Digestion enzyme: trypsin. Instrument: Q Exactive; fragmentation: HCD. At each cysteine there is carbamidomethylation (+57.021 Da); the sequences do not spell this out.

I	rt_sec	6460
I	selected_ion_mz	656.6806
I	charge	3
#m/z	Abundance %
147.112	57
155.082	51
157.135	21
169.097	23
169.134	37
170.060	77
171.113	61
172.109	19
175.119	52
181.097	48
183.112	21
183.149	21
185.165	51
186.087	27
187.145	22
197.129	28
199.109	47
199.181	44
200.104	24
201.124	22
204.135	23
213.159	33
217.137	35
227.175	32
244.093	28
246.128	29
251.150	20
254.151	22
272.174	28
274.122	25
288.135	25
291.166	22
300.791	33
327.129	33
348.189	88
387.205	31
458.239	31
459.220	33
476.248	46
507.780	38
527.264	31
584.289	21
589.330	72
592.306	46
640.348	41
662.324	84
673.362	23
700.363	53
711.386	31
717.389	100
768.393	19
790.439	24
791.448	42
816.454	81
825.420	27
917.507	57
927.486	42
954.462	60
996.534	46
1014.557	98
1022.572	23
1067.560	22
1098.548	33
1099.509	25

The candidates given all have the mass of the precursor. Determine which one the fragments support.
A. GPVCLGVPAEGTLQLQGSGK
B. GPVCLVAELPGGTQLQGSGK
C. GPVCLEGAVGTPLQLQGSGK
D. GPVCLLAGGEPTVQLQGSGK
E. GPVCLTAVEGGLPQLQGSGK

Final answer: D, GPVCLLAGGEPTVQLQGSGK. b and y ion matches: 11 for A, 10 for B, 10 for C, 19 for D and 10 for E.

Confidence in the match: confident, 99%
Ion assignments: [(147.112, "y1"), (155.082, "b2"), (169.134, "int PV-CO"), (171.113, "int PT-CO"), (181.097, "int PT-H2O"), (183.112, "int TV-H2O"), (186.087, "int QG"), (197.129, "int PV"), (199.109, "int PT"), (199.181, "int LL-CO"), (201.124, "int TV"), (204.135, "y2"), (227.175, "int LL"), (244.093, "int GGE"), (246.128, "int CL-CO"), (254.151, "b3"), (274.122, "int CL"), (291.166, "y3"), (348.189, "y4"), (387.205, "int CLL"), (458.239, "y5-H2O"), (459.220, "y5-NH3"), (476.248, "y5"), (507.780, "y10^2"), (527.264, "b5"), (589.330, "y6"), (592.306, "y12-NH3^2"), (640.348, "b6"), (700.363, "y7-NH3"), (711.386, "b7"), (717.389, "y7"), (768.393, "b8"), (816.454, "y8"), (825.420, "b9"), (917.507, "y9"), (954.462, "b10"), (996.534, "y10-H2O"), (1014.557, "y10")]